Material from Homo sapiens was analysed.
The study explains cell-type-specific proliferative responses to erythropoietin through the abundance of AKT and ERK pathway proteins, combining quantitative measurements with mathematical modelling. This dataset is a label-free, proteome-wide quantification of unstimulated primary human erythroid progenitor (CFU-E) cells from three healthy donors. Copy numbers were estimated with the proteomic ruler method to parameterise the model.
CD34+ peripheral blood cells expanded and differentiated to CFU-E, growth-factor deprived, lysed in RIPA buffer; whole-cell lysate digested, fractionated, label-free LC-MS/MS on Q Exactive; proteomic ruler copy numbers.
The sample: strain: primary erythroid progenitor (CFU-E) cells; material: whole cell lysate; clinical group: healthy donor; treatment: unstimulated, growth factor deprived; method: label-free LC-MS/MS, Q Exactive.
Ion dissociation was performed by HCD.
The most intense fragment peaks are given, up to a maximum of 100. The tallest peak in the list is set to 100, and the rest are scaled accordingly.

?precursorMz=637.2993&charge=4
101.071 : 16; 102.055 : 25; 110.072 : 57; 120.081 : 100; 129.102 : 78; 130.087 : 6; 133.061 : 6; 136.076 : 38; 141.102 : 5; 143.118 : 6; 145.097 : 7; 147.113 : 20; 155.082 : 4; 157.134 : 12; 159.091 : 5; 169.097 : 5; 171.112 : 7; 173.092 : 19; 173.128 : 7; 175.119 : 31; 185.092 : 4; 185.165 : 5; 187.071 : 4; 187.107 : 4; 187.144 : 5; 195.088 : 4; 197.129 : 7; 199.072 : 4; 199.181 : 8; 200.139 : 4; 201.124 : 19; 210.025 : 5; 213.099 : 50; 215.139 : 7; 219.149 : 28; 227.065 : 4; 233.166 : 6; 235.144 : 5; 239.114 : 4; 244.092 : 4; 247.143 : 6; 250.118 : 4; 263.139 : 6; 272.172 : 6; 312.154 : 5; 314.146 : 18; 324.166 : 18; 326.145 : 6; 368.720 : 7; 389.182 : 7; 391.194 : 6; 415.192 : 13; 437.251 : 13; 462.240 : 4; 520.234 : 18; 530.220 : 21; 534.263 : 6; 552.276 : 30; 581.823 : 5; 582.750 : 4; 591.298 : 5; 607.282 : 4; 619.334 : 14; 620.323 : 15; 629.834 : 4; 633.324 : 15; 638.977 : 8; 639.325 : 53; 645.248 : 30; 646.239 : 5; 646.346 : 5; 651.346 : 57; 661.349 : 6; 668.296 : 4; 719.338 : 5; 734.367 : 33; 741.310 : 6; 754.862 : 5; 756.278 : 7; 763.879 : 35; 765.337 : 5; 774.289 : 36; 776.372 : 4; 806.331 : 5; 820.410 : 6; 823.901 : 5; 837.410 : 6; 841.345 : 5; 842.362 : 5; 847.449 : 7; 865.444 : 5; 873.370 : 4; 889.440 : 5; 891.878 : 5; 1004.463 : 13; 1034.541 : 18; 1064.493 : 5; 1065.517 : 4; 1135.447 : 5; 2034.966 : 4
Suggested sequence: VSHIDVITAEM[Oxidation]AKDFVEDDTTHG
Posterior probability: 99%
PTMs: oxidation on M11
Precursor error: +1.5 ppm
Share of listed intensity explained: 47%
Species: Homo sapiens
Observed mass: 2545.168 Da
Labelled peaks: imm(F) at 120.081, imm(H) at 110.072, b6 at 651.346, y2 at 213.099, y7 at 774.289, b14^2+ at 763.879, b5 at 552.276, y6 at 645.248, imm(E) at 102.055, y5 at 530.220, int. TA at 173.092, b3 at 324.166, y3 at 314.146, y4 at 415.192, b4 at 437.251, int. TA-28 at 145.097, y7-18 at 756.278, int. IT at 215.139, int. IT-18 at 197.129, b15^2+ at 837.410, b5-18 at 534.263, y13^2+ at 741.310, b2-18 at 169.097, int. IT-28 at 187.144, y10 at 1135.447, y15^2+ at 841.345, y16^2+ at 891.878, int. AK at 200.139, int. TA-18 at 155.082, int. TH at 239.114, b2 at 187.107, y2-18 at 195.088
Apparently also in the isolation window: FVKEPAFEDITLESER, charge 3, m/z 637.32; its peaks: y1 at 175.119, b2 at 247.143, y3 at 391.194, y4 at 520.234, y5 at 633.324, y6 at 734.367, y7 at 847.449